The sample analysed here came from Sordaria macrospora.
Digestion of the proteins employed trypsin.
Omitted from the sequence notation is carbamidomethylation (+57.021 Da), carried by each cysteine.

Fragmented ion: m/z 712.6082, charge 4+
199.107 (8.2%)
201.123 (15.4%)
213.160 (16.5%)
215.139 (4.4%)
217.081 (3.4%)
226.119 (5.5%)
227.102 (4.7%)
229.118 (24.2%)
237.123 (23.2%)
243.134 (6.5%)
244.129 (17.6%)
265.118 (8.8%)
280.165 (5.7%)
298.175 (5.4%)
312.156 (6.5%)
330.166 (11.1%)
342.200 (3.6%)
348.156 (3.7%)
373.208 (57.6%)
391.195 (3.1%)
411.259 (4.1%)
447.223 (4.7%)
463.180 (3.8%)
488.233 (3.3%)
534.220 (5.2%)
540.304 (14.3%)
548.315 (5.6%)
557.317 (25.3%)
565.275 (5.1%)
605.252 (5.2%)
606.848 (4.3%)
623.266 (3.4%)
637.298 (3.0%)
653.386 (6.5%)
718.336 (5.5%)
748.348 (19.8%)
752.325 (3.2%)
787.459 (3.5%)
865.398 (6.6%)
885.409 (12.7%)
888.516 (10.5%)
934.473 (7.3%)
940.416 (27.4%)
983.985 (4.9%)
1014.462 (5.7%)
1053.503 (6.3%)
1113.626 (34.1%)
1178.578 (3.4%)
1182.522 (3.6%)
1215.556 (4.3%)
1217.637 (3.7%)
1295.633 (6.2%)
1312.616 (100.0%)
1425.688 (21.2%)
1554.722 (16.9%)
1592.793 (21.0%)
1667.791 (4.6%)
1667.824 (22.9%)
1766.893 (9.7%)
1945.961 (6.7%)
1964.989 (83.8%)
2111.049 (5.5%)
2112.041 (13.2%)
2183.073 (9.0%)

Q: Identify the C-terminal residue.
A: K, that is, lysine.

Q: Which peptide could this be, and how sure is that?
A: IDTYTAAFPTVLEIPSKDHPYDPEK, probability 99%

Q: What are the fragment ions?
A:
mz,ion
373.21,y3
488.23,y4
748.35,y6
885.41,y7
1215.56,y10
1312.62,y11
1425.69,y12
1554.72,y13
1667.82,y14
1766.89,y15
934.47,y16^2
1964.99,y17
2112.04,y18
2183.07,y19
229.12,b2
330.17,b3
312.16,b3-H2O
718.34,b7-H2O
865.40,b8-H2O
1945.96,b18-NH3
201.12,a2
199.11,internal PT
213.16,internal VL
215.14,internal LE-CO
217.08,internal DT
227.10,internal PE
237.12,internal TY-CO
243.13,internal LE
244.13,internal KD
265.12,internal TY
280.17,internal PTV-H2O
298.18,internal PTV
342.20,internal VLE
391.20,internal TAAF
411.26,internal PTVL
540.30,internal PTVLE
565.28,internal PSKDH
653.39,internal PTVLEI

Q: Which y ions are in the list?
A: y3, y4, y6, y7, y10, y11, y12, y13, y14, y15, y16, y17, y18 and y19.

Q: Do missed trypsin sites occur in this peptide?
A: 1 in total, after K17.